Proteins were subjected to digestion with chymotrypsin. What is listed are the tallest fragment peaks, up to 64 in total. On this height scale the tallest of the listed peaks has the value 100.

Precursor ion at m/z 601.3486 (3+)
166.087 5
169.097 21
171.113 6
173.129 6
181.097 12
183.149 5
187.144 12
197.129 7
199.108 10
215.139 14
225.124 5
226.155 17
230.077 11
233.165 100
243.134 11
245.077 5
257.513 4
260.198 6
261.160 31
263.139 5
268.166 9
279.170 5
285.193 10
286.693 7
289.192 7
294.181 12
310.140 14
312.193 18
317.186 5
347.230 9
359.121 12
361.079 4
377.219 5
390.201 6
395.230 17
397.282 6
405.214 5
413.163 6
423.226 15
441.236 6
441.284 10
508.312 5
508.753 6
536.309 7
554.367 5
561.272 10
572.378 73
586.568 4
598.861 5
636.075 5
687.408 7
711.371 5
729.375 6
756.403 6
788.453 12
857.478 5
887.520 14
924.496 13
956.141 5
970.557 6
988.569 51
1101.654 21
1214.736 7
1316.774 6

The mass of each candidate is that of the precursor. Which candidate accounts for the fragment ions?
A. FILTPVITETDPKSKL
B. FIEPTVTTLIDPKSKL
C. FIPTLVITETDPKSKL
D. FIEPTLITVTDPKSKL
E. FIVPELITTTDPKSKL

Answer D: FIEPTLITVTDPKSKL.

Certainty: 99%
Annotated peaks: a2 233.165, y5 572.378, y9 988.569, b2 261.160, y10 1101.654, internal PTL 312.193, internal PK 226.155, y8 887.520, internal TL 215.139, internal PTL-H2O 294.181, y7 788.453, internal PT-H2O 181.097, internal TL-CO 187.144, internal IE 243.134, internal PKSK 441.284, internal PT 199.108, y3 347.230, internal TL-H2O 197.129, y11 1214.736, y6 687.408, y5++ 286.693, internal PT-CO 171.113, y9-H2O 970.557, y2 260.198, b3 390.201, internal IEPT 441.236, y5-H2O 554.367, internal IE-H2O 225.124, y11-H2O++ 598.861